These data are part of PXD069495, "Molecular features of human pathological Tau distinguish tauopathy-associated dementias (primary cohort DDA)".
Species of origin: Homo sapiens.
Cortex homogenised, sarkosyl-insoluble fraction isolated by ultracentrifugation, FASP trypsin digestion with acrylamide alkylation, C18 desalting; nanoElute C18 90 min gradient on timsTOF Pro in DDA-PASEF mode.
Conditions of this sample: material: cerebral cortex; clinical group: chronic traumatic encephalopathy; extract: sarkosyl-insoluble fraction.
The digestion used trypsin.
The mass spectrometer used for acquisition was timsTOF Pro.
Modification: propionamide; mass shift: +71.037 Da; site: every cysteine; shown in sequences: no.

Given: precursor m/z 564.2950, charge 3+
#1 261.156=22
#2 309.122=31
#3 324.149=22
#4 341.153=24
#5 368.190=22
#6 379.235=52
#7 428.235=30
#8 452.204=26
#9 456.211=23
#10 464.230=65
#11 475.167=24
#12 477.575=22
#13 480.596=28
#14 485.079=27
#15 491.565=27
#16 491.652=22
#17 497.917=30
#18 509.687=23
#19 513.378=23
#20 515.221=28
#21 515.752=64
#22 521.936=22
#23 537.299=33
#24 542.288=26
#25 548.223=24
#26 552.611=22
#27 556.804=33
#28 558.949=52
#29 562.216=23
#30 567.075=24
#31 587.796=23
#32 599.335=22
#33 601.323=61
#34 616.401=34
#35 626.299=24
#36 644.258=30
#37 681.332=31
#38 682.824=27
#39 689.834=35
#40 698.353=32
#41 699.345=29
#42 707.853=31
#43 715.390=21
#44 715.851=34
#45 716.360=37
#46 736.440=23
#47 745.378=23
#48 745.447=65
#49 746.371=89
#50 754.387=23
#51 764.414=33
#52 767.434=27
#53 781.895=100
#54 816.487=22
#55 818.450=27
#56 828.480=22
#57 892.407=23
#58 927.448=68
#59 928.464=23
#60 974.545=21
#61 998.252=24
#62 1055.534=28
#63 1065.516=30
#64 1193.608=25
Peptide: KALQWHPDKNPDNK
Confidence: 90%
Not ruled out: none in contention
Calculated monoisotopic mass: 1689.8587 Da | Mass error: +2.6 ppm | Matched intensity: 27% | Backbone bonds with an ion: 5 of 13 | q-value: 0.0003 | Protein: DnaJ homolog subfamily B member 2 (DNAJB2, P25686) | Position in protein: 26-39
Labelled peaks:
- 261.156: y2
- 452.204: internal-QWH
- 456.211: y4-NH3
- 464.230: y8²⁺
- 497.917: y12³⁺
- 689.834: y11²⁺
- 698.353: y6-NH3
- 715.851: b12²⁺
- 746.371: y12²⁺
- 764.414: b6
- 781.895: y13²⁺
- 927.448: y8